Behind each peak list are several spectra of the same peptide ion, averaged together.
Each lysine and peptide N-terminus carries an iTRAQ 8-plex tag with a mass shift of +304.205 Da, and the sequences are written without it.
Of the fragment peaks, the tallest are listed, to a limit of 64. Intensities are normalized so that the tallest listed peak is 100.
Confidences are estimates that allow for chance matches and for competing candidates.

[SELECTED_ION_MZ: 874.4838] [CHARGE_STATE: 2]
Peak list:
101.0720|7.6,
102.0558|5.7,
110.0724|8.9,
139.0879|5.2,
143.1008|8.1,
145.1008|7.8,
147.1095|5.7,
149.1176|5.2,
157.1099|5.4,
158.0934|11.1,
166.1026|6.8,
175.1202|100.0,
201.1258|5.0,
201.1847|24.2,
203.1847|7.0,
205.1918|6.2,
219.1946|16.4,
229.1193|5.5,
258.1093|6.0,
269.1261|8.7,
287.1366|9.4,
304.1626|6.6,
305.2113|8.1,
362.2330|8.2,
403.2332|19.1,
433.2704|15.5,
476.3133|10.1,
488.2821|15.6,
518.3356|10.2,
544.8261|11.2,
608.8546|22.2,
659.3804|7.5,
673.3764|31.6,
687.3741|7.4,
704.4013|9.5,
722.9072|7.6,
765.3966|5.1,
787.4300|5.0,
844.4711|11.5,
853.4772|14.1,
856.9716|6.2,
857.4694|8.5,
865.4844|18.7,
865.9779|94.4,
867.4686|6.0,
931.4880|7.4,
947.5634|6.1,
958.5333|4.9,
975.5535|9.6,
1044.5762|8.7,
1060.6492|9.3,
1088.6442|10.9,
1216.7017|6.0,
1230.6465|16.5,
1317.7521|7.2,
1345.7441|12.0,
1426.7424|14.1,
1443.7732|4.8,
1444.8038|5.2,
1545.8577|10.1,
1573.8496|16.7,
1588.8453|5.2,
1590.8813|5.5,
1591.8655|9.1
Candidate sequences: {"GRGEISAIQEVER": 0.99}
Chemical formula: C66[13C]7H126N23[15N]O25
Explained peaks: immonium Q 101.0720, immonium E 102.0558, y1-H2O 157.1099, y1-NH3 158.0934, y1 175.1202, internal IS 201.1258, internal EV 229.1193, internal QE 258.1093, y2-NH3 287.1366, y2 304.1626, whole tag 305.2113, b1 362.2330, y3 403.2332, b7++ 488.2821, b2 518.3356, b8++ 544.8261, b9++ 608.8546, b10++ 673.3764, b4-NH3 687.3741, b4 704.4013, b11++ 722.9072, b12++ 787.4300, prec-H2O++ 865.4844, prec-NH3++ 865.9779, y8 931.4880, a7 947.5634, b7-NH3 958.5333, b7 975.5535, y9 1044.5762, a8 1060.6492, b8 1088.6442, b9 1216.7017, y11 1230.6465, a10 1317.7521, b10 1345.7441, b11 1444.8038, a12 1545.8577, b12 1573.8496

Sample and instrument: This sample is of Escherichia coli origin. The fragments were produced by HCD.